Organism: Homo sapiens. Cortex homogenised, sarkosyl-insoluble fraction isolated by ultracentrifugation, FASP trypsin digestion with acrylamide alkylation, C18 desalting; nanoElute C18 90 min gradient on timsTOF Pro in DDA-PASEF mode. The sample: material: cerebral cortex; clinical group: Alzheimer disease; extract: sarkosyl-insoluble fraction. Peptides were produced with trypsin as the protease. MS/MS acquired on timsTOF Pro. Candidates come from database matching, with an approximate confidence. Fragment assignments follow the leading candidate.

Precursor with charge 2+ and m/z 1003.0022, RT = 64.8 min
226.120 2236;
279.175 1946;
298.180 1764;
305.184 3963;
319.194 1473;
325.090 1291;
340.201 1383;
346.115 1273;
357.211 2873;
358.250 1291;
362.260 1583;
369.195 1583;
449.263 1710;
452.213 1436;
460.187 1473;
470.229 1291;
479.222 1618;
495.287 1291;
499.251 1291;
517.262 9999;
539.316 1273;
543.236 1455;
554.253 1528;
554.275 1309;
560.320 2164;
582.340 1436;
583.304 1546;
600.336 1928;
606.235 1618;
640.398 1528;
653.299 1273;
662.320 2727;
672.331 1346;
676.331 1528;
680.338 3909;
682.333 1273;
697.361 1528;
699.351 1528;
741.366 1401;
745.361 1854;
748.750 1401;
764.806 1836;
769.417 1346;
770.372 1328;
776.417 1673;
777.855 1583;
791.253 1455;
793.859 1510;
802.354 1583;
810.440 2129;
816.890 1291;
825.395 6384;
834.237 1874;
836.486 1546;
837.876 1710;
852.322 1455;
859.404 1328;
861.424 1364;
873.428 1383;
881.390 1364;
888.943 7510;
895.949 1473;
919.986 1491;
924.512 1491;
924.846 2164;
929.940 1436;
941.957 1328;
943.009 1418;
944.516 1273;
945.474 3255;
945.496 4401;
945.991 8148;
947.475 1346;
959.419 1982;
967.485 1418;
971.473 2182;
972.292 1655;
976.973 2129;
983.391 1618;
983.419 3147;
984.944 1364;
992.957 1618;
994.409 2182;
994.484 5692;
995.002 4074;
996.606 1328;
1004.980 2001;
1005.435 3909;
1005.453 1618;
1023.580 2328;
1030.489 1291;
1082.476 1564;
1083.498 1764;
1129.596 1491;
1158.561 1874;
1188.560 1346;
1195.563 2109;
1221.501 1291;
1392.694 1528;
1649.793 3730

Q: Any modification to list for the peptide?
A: The answer is yes: propionamide on C10.

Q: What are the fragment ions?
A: 305.184: y3 | 357.211: b3 | 499.251: y5-18 | 517.262: y5 | 583.304: b5 | 662.320: y6-18 | 680.338: y6 | 697.361: b6 | 810.440: b7 | 888.943: y15^2 | 929.940: b16^2 | 945.496: y16^2 | 945.991: y16^2 M+1 | 983.419: y8 | 994.484: prec-17^2 | 1082.476: y9 | 1195.563: y10

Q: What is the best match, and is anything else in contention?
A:
- DIKPENLLVC(pam)EYPDGTK [99%]

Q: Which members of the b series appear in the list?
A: b3, b5, b6, b7 and b16.

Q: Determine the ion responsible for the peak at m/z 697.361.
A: m/z 697.361 is b6: the first 6 residues (DIKPEN), charge 1+.

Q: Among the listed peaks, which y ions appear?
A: y3, y5, y6, y8, y9, y10, y15 and y16.

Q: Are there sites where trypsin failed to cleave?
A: The peptide contains none.